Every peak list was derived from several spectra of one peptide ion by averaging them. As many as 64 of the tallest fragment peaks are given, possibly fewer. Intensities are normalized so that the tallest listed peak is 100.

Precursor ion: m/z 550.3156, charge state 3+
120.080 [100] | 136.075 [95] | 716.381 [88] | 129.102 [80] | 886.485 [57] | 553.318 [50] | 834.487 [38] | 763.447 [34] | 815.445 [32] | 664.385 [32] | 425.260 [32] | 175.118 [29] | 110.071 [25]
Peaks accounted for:
175.118  y1
425.260  y3
553.318  y4
716.381  y5
815.445  y6
886.485  y7
664.385  b5
763.447  b6
834.487  b7
110.071  immonium H
120.080  immonium F
136.075  immonium Y
Likeliest peptide: KIQFFVAVYQHLR (confidence 0.99)
PTMs: none
Elemental formula: C80H121N21O17
Calculated monoisotopic mass: 1647.9249 Da
Explained intensity: 88%
Cleavages seen: 7 of 12
Order not fixed by the main ion series: K1-F5, H11-L12

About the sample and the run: Biological source: Escherichia coli. Precursors were fragmented using HCD.